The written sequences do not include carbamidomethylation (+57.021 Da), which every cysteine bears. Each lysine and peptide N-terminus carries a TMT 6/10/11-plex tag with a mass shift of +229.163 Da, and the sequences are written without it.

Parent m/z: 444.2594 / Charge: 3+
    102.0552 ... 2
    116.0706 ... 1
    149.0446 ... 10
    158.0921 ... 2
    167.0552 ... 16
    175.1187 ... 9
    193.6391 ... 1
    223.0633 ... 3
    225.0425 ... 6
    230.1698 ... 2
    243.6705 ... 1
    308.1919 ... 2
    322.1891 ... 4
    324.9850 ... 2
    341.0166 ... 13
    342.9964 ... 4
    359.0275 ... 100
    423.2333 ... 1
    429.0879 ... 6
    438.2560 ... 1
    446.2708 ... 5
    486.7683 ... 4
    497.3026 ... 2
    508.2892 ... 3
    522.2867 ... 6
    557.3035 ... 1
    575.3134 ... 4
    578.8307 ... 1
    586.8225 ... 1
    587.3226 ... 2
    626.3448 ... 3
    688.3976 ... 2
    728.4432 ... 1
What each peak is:
  175.1187 y1 +R
  446.2708 y4 +SAI
  575.3134 y5 +E
  688.3976 y6 +I
  193.6391 b1++ +R
  322.1891 b3++ +QE
  486.7683 b6++ +IES
  522.2867 b7++ +A
  578.8307 b8++ +I
  158.0921 y1-NH3
  557.3035 y5-H2O
  497.3026 b2-NH3
  626.3448 b3-NH3
  438.2560 precursor-H2O+++
  102.0552 Imm-E
  230.1698 intact tag
Suggested sequence: RQEIESAIR
Match probability: 99%
Other possibilities: none close
Chemical formula: C53[13C]4H100N17[15N]O18
Theoretical neutral mass: 1329.7568 Da
Error: -0.3 ppm
Matched intensity: 22%
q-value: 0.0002
Protein's organism: Oceanidesulfovibrio marinus

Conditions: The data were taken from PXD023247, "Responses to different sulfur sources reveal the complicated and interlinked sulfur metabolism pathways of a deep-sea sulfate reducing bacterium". The sample is from Oceanidesulfovibrio marinus. Sample conditions: run type: fraction series; strain: CS1; material: cells. Proteins were subjected to digestion with trypsin. Fragment spectra were generated by HCD and measured on Q Exactive Plus.